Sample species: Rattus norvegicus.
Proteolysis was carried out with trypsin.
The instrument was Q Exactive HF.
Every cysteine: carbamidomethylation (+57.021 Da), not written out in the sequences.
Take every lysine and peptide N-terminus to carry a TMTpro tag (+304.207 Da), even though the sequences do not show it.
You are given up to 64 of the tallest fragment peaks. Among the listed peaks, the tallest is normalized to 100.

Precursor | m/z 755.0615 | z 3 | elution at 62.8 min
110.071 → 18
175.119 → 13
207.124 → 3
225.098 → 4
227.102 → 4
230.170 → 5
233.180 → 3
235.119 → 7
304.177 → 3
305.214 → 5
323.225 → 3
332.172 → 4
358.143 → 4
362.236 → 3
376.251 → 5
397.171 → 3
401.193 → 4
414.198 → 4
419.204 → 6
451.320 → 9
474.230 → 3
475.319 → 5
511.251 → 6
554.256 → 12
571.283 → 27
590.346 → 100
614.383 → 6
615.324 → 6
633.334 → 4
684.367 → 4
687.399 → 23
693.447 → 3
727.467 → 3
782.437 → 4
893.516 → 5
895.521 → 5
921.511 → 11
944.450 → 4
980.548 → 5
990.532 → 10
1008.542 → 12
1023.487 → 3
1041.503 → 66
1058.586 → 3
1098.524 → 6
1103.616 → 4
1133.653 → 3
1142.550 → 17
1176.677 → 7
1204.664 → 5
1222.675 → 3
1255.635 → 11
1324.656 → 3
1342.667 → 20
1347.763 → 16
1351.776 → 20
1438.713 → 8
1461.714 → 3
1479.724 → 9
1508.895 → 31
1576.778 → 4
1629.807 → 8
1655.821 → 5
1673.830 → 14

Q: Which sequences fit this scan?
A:
1. GIDPPHSLTPEMIPPSDR (secure)

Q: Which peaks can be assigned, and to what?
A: 110.071 imm(H) | 175.119 y1 | 207.124 int(PH-CO) | 225.098 int(HS) | 227.102 int(PE) | 235.119 int(PH) | 305.214 tag ion | 332.172 int(PPH) | 358.143 int(PEM) | 362.236 b1 | 397.171 int(PPSD) | 419.204 int(PPHS) | 474.230 y4 | 475.319 b2 | 554.256 y5-NH3 | 571.283 y5 | 590.346 b3 | 633.334 int(PPHSLT) | 684.367 y6 | 687.399 b4 | 893.516 a6 | 921.511 b6 | 944.450 y8 | 980.548 a7 | 990.532 b7-H2O | 1008.542 b7 | 1023.487 y9-H2O | 1041.503 y9 | 1103.616 b8-H2O | 1142.550 y10 | 1204.664 b9-H2O | 1222.675 b9 | 1255.635 y11 | 1324.656 y12-H2O | 1342.667 y12 | 1461.714 y13-H2O | 1479.724 y13 | 1576.778 y14 | 1655.821 y15-H2O | 1673.830 y15

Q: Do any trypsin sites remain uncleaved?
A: None present.

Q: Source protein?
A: Epidermal growth factor receptor substrate 15 (Eps15, A7BFV9), residues 296 to 313.

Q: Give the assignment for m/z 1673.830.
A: The peak at m/z 1673.830 comes from y15, that is, the last 15 residues (PPHSLTPEMIPPSDR), charge 1+.

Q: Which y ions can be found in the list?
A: y1, y4, y5, y6, y8, y9, y10, y11, y12, y13, y14 and y15.